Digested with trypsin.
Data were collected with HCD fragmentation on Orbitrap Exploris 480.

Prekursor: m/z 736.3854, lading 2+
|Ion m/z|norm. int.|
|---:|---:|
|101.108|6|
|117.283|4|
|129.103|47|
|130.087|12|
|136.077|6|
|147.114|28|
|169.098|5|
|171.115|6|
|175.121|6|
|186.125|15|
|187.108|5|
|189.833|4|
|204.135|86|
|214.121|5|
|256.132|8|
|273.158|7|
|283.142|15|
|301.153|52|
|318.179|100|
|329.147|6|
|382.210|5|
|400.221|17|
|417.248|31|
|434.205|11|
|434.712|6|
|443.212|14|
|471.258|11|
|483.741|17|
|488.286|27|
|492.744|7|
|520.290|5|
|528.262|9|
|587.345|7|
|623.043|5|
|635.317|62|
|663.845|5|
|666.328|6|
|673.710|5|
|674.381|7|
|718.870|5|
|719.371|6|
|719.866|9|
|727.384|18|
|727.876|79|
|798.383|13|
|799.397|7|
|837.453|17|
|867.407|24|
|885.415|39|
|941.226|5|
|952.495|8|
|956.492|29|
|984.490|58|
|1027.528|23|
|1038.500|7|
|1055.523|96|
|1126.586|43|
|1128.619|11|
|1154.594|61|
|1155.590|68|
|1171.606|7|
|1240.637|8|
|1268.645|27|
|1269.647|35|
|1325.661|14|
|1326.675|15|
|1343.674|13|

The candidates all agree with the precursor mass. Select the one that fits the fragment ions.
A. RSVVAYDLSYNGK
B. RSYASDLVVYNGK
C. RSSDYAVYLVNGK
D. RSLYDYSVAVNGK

(D)
The number of matched b and y ions is 6 for A, 6 for B, 9 for C and 19 for D.

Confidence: high, 99%
Assigned peaks: {"101.108": "imm. K", "129.103": "y1-H2O", "130.087": "y1-NH3", "136.077": "imm. Y", "147.114": "y1", "171.115": "int. VA", "186.125": "y2-H2O", "187.108": "y2-NH3", "204.135": "y2", "214.121": "int. VN", "301.153": "y3-NH3", "318.179": "y3", "400.221": "y4-NH3", "417.248": "y4", "434.205": "b7-H2O(2+)", "443.212": "b7(2+)", "471.258": "y5-NH3", "483.741": "b8-H2O(2+)", "488.286": "y5", "492.744": "b8(2+)", "520.290": "b4", "528.262": "b9(2+)", "635.317": "b5", "674.381": "y7", "727.384": "p-H2O(2+)", "727.876": "p-NH3(2+)", "798.383": "b6", "837.453": "y8", "867.407": "b7-H2O", "885.415": "b7", "956.492": "a8", "984.490": "b8", "1027.528": "a9", "1038.500": "b9-NH3", "1055.523": "b9", "1154.594": "b10", "1155.590": "b10 isotope", "1240.637": "a11", "1268.645": "b11", "1269.647": "b11 isotope", "1325.661": "b12", "1326.675": "b12 isotope"}